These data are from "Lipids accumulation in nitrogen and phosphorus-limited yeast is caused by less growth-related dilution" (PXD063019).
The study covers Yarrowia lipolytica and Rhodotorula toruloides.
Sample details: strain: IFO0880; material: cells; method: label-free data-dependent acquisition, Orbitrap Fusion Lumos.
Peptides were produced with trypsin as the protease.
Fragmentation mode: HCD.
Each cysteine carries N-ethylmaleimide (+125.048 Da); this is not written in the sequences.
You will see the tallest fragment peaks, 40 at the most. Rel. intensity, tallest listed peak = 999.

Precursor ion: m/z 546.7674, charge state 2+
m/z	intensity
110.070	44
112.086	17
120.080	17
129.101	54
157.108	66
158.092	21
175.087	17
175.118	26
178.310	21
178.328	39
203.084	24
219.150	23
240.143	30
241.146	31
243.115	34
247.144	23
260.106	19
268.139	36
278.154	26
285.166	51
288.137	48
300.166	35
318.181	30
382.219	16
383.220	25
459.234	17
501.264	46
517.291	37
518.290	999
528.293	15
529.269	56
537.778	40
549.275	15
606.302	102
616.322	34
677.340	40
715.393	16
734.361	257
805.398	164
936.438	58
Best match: GVMAGAGSGMVR
Estimated confidence: confident, 99%
Molecular formula: C43H77N15O14S2 | Theoretical neutral mass: 1091.5216 Da | Mass error: -1.2 ppm | Bonds covered: 7 of 11 | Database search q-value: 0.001 | Order not shown by the fragments: G1-V2, S8-V11
Labelled peaks:
112.086  Imm-R-NH3
129.101  a2
157.108  y1-H2O
158.092  y1-NH3
175.118  y1
260.106  MAG internal
288.137  b3
549.275  y5
606.302  y6
677.340  y7
734.361  y8
805.398  y9
936.438  y10